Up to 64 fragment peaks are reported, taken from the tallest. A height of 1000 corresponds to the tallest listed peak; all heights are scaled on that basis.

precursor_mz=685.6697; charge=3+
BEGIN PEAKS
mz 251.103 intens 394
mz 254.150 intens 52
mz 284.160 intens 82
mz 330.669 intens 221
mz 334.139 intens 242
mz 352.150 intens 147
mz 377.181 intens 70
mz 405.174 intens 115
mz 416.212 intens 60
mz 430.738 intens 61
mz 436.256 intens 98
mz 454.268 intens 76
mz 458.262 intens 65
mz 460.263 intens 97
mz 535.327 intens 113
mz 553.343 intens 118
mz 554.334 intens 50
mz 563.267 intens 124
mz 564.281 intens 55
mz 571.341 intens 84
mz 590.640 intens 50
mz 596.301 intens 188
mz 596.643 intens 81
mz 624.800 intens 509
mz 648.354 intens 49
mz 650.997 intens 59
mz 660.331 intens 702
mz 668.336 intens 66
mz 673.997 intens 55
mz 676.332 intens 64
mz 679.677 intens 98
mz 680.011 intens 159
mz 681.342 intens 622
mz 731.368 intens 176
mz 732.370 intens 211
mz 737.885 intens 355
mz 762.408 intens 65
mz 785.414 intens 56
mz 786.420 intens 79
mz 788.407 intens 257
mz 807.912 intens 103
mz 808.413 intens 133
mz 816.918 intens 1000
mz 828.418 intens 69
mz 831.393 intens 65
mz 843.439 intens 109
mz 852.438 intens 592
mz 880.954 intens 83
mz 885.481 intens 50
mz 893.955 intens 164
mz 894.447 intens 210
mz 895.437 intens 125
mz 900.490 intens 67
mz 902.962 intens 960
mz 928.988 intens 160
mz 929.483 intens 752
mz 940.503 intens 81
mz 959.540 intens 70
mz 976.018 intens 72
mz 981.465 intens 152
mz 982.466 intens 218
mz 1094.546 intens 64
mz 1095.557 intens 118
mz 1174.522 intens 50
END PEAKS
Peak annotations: 460.26: y3 +RER; 624.80: y12²⁺; 681.34: y13²⁺ +L; 737.89: y14²⁺ +I; 788.41: y15²⁺ +T; 816.92: y16²⁺ +G; 852.44: y17²⁺ +A; 902.96: y18²⁺ +T; 251.10: b2 +SY; 352.15: b3 +T; 807.91: y16-H2O²⁺; 808.41: y16-NH3²⁺; 843.44: y17-H2O²⁺; 893.96: y18-H2O²⁺; 894.45: y18-NH3²⁺; 334.14: b3-H2O; 405.17: b4-H2O; 676.33: b7-H2O; 679.68: prec-H2O³⁺; 680.01: prec-H2O³⁺ iso1
Top candidate: SYTAGTILGSGTVSNADRER
ID confidence: 0.90
Chemical formula: C84H139N27O33; Monoisotopic mass: 2054.0029 Da; Error: -7.6 ppm; Intensity explained: 54%; Bonds covered: 8 of 19; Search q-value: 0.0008; Residues whose order the peaks leave open: S1-Y2, G9-D17, R18-R20
Probable co-eluting peptide: VPPPKNEPVLSYAPGTTER [z=3] - 660.33: y6; 731.37: y7; 981.47: y9; 1094.55: y10

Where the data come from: The sample was sourced from Myxococcus xanthus. Recorded for this sample: material: cells; treatment: biotin 100 µM and cephalexin 35 µg/ml; time: 4 h; medium: 1% CTT liquid medium; extract: streptavidin enrichment of biotinylated proteins, on-bead tryptic digest. The digesting enzyme was trypsin. Spectra were acquired by HCD fragmentation; the instrument was Orbitrap Exploris 480.